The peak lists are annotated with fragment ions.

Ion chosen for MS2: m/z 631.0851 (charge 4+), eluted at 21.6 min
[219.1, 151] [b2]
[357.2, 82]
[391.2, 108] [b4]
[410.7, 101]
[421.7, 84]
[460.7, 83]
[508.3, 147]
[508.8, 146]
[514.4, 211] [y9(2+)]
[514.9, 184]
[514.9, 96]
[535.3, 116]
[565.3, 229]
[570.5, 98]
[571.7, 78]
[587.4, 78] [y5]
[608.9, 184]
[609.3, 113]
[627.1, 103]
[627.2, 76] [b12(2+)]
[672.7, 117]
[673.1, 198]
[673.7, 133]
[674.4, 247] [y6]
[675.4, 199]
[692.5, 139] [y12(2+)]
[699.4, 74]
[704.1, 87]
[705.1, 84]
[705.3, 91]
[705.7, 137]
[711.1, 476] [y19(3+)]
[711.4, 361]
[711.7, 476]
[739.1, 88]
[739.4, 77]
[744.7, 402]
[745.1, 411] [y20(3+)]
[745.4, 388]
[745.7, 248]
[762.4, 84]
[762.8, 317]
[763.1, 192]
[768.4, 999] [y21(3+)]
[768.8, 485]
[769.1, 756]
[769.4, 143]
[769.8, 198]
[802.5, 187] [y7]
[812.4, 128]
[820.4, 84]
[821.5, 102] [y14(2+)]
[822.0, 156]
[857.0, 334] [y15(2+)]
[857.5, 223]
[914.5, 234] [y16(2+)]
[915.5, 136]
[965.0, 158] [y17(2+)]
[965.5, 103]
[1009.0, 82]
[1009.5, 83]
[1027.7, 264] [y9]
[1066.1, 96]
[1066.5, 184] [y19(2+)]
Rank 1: AFATDSTDAEEDKIPKKSSVRLL
Estimated confidence: confident, 99%
Modified residues: none
Formula: C109H181N29O39
Theoretical neutral mass: 2520.3071 Da
Error: +1.6 ppm
Matched intensity: 35%
Cleavages seen: 13 of 22
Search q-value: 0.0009
Taxon: Homo sapiens
Residues whose order the peaks leave open: A1-F2, D5-S6, K13-I14, P15-K16, S19-L23

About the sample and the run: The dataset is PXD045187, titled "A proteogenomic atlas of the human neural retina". The sample was taken from Homo sapiens. Sample details: material: neural retina; clinical group: healthy (no visual impairment). Cleaved with chymotrypsin. Source instrument: timsTOF Pro 2. MS2 resolution: low (0.5 m/z tolerance).